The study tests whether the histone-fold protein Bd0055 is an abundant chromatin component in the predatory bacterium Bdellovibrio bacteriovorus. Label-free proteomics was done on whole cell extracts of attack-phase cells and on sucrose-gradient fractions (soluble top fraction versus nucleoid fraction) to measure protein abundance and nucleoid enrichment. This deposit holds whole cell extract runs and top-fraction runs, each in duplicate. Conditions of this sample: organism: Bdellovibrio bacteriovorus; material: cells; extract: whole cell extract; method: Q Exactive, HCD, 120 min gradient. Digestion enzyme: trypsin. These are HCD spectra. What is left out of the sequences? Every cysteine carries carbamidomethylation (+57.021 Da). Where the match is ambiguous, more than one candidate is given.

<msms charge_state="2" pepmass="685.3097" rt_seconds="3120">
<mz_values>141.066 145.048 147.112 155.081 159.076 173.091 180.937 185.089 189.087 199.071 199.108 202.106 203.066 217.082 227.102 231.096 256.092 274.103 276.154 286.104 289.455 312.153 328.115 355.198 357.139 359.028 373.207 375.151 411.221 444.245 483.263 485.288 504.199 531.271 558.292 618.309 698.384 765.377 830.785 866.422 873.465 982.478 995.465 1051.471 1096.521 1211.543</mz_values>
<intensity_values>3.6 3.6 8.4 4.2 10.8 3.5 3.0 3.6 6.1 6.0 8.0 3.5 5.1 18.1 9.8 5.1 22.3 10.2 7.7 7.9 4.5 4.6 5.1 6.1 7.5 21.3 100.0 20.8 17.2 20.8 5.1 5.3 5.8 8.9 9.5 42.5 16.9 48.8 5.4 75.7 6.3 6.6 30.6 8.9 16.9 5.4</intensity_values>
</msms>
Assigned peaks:
147.112 y1
276.154 y2
373.207 y3
444.245 y4
531.271 y5
618.309 y6
765.377 y7
866.422 y8
995.465 y9
1096.521 y10
1211.543 y11
159.076 b2
274.103 b3
375.151 b4
355.198 y3-H2O
141.066 b2-H2O
256.092 b3-H2O
357.139 b4-H2O
189.087 internal DT-CO
199.071 internal DT-H2O
199.108 internal PE-CO
203.066 internal SD
217.082 internal DT
227.102 internal PE
231.096 internal TE
Peptide candidates:
1. ASDTETFSSAPEK | very high, 98%
PTMs: none
Formula: C57H88N14O25
Theoretical neutral mass: 1368.6045 Da
Mass error: +0.3 ppm
Share of listed intensity explained: 77%
Bond coverage: 11 of 12
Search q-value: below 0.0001
Precursor neutral mass: 1368.605 Da
Residues the ladder does not order: A1-S2